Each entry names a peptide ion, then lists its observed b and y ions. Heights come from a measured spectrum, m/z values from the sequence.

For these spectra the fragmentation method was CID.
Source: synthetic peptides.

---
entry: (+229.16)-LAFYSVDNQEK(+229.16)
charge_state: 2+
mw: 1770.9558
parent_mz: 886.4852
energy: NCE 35
mz: [343.254, 376.276, 414.291, 505.318, 561.360, 633.377, 724.423, 747.420, 811.455, 862.447, 910.524, 961.515, 1025.551, 1048.547, 1139.593, 1211.611, 1267.652, 1358.679, 1396.695, 1429.716]
intensity: [28, 24, 40, 13, 45, 10, 35, 100, 26, 32, 9, 19, 82, 49, 8, 40, 7, 26, 15, 32]
ion: ["b1", "y1", "b2", "y2", "b3", "y3", "b4", "y4", "b5", "y5", "b6", "y6", "b7", "y7", "b8", "y8", "b9", "y9", "b10", "y10"]

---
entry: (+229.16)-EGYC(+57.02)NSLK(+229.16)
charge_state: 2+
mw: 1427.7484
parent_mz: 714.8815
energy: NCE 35
mz: [345.721, 359.213, 376.276, 416.234, 425.736, 489.360, 507.268, 535.779, 576.392, 579.298, 690.435, 739.328, 850.465, 853.371, 940.403, 1013.529, 1053.487, 1070.550]
intensity: [4, 52, 100, 25, 2, 26, 13, 5, 37, 24, 43, 19, 60, 34, 40, 21, 53, 81]
ion: ["y4^2", "b1", "y1", "b2", "y5^2", "y2", "y6^2", "y7^2", "y3", "b3", "y4", "b4", "y5", "b5", "b6", "y6", "b7", "y7"]

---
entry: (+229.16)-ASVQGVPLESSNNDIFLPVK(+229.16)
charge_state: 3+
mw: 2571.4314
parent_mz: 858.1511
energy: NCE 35
mz: [301.207, 343.244, 376.276, 473.320, 475.344, 487.308, 530.834, 572.397, 587.855, 615.366, 644.877, 672.388, 685.481, 688.393, 731.909, 771.456, 796.430, 832.549, 868.509, 901.498, 945.633, 951.033, 981.593, 1043.573, 1060.660, 1093.107, 1110.636, 1174.703, 1197.668, 1284.700, 1887.965]
intensity: [2, 3, 15, 3, 2, 3, 1, 100, 1, 4, 2, 3, 26, 2, 3, 80, 3, 29, 1, 1, 6, 1, 6, 2, 3, 1, 8, 1, 3, 1, 1]
ion: ["b1", "y4^2", "y1", "y6^2", "y2", "b3", "y7^2", "y3", "y8^2", "b4", "y9^2", "b5", "y4", "y10^2", "y11^2", "b6", "y12^2", "y5", "b7", "y14^2", "y6", "y15^2", "b8", "y17^2", "y7", "y18^2", "b9", "y8", "b10", "b11", "b16"]

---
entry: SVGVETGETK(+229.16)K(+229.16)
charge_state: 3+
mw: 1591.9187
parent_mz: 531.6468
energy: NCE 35
mz: [187.108, 244.129, 343.198, 367.270, 376.276, 417.794, 472.240, 482.316, 510.826, 561.350, 573.288, 609.332, 625.871, 630.309, 675.406, 703.916, 759.352, 860.400]
intensity: [5, 4, 10, 9, 22, 15, 7, 8, 100, 41, 4, 21, 76, 2, 5, 74, 2, 1]
ion: ["b2", "b3", "b4", "y2^2", "y1", "y3^2", "b5", "y4^2", "y5^2", "y6^2", "b6", "b10^2", "y7^2", "b7", "y8^2", "y9^2", "b8", "b9"]

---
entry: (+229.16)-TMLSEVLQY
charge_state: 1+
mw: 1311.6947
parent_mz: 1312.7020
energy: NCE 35
mz: [462.258, 575.342, 662.374, 791.417, 890.485, 1003.570, 1131.628]
intensity: [6, 13, 11, 59, 90, 89, 100]
ion: ["b2", "b3", "b4", "b5", "b6", "b7", "b8"]

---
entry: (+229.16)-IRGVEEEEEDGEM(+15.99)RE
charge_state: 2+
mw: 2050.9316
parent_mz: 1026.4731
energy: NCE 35
mz: [343.254, 451.197, 499.355, 521.790, 556.377, 586.311, 637.261, 655.445, 699.254, 708.346, 752.288, 784.488, 801.378, 855.350, 874.896, 881.331, 913.530, 952.947, 1010.373, 1042.573, 1139.416, 1171.616, 1268.458, 1300.658, 1397.501, 1415.685, 1472.707, 1553.591, 1601.749]
intensity: [2, 6, 4, 1, 2, 2, 38, 2, 2, 6, 5, 18, 4, 1, 3, 6, 13, 20, 6, 9, 4, 10, 4, 11, 3, 100, 2, 3, 15]
ion: ["b1", "y3", "b2", "b7^2", "b3", "b8^2", "y5", "b4", "y11^2", "b10^2", "y6", "b5", "b12^2", "y14^2", "b13^2", "y7", "b6", "b14^2", "y8", "b7", "y9", "b8", "y10", "b9", "y11", "b10", "b11", "y13", "b12"]